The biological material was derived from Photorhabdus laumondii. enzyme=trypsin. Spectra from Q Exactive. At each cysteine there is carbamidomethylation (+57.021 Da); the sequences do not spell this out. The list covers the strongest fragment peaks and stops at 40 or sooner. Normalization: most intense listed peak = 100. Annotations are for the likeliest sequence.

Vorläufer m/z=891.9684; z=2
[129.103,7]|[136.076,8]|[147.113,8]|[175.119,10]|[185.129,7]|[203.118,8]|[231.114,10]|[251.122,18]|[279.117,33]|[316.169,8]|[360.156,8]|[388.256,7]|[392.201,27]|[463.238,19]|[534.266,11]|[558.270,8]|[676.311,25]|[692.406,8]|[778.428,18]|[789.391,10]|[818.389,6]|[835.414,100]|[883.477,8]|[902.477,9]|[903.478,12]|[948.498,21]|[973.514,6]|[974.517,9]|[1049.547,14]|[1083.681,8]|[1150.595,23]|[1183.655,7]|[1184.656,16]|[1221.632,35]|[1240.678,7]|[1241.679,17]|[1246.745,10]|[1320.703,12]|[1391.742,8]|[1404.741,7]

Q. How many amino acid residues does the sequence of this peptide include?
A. Length: 16 residues.

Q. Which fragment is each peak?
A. 1221.63 (y11+), 279.12 (b2+), 392.20 (b3+), 1150.60 (y10+), 463.24 (b4+), 251.12 (a2+), 1049.55 (y9+), 1320.70 (y12+), 534.27 (y4+), 316.17 (internal MLA), 1391.74 (y13+), 147.11 (y1+), 558.27 (internal PGFQQ), 129.10 (y1-H2O+), 185.13 (internal LA), 818.39 (y7-NH3+)

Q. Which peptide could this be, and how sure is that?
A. FMLAVATTLPGFQQMK (99%)

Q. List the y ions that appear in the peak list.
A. y1, y4, y9, y10, y11, y12 and y13.

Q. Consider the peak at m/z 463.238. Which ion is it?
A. Peak at m/z 463.238, assigned b4+: the first 4 residues (FMLA), charge 1+.